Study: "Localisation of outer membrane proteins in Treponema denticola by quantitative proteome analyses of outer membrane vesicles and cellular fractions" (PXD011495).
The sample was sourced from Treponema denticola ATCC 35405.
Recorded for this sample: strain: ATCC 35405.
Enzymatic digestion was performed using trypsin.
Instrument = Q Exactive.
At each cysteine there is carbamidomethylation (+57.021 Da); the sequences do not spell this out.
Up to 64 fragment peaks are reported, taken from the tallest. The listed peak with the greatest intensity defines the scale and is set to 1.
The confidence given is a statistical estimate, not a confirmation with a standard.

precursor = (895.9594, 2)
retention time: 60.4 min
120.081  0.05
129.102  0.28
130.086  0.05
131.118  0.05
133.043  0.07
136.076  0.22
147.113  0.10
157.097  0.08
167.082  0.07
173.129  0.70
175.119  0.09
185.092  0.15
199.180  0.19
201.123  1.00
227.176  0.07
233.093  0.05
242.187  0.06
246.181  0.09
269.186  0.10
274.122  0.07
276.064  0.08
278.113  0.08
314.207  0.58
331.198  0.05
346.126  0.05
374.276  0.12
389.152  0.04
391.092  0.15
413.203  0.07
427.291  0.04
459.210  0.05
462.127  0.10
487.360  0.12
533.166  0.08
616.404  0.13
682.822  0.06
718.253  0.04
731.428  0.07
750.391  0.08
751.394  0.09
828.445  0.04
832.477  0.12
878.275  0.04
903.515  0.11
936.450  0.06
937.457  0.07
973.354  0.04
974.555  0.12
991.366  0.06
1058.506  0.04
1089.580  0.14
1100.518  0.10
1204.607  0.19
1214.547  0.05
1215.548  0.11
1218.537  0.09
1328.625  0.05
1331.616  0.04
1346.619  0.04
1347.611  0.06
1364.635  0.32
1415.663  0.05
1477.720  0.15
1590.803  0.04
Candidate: SIIICDDAATDELKVK (0.90)
Elemental formula: C76H131N19O28S | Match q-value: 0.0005 | Precursor neutral mass: 1789.904 Da
Ion assignments: 129.102 [y1-H2O]; 130.086 [y1-NH3]; 133.043 [imm(C(cam))]; 147.113 [y1]; 173.129 [a2]; 199.180 [internal II-CO]; 201.123 [b2]; 227.176 [internal II]; 242.187 [internal LK]; 246.181 [y2]; 274.122 [internal IC]; 276.064 [internal CD]; 314.207 [b3]; 346.126 [internal TDE]; 374.276 [y3]; 389.152 [internal ICD]; 391.092 [internal CDD]; 427.291 [b4]; 459.210 [internal TDEL]; 462.127 [internal CDDA]; 487.360 [y4]; 616.404 [y5]; 682.822 [y12^2]; 731.428 [y6]; 832.477 [y7]; 903.515 [y8]; 974.555 [y9]; 1089.580 [y10]; 1204.607 [y11]; 1346.619 [y12-H2O]; 1347.611 [y12-NH3]; 1364.635 [y12]; 1477.720 [y13]; 1590.803 [y14]